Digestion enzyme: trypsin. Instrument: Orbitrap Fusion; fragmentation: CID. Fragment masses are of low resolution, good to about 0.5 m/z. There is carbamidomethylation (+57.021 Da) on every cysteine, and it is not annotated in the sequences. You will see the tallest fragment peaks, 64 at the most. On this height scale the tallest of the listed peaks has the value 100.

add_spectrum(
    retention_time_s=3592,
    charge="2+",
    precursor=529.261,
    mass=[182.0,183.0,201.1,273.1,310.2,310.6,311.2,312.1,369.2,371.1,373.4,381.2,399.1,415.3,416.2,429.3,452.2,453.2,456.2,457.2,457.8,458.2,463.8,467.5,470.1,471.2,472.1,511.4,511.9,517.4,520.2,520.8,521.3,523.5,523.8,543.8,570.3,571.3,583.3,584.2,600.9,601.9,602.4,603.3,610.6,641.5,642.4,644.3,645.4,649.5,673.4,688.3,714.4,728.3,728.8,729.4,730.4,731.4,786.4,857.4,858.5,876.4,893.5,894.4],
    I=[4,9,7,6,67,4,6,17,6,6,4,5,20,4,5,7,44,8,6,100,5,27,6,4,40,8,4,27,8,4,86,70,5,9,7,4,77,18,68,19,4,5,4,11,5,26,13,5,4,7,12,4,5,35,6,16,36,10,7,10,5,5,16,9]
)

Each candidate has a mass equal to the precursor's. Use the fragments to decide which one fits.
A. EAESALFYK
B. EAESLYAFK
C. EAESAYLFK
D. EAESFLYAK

A. Series b and y, matched ions: 9 for A, 5 for B, 6 for C and 6 for D.

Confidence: near certain
What each peak is: y2 310.2; y3 457.2; y4 570.3; y5 641.5; y6 728.3; y7 857.4; y7(2+) 429.3; b2 201.1; b2-H2O 183.0; b3-H2O 312.1; b4-H2O 399.1; b5-H2O 470.1; b6-H2O 583.3; b7-H2O 730.4; b8-H2O 893.5; prec-H2O(2+) 520.2; b5-H2O isotope 471.2; y4 isotope 571.3; b6-H2O isotope 584.2; y5 isotope 642.4; b7-H2O isotope 731.4; y7 isotope 858.5; b8-H2O isotope 894.4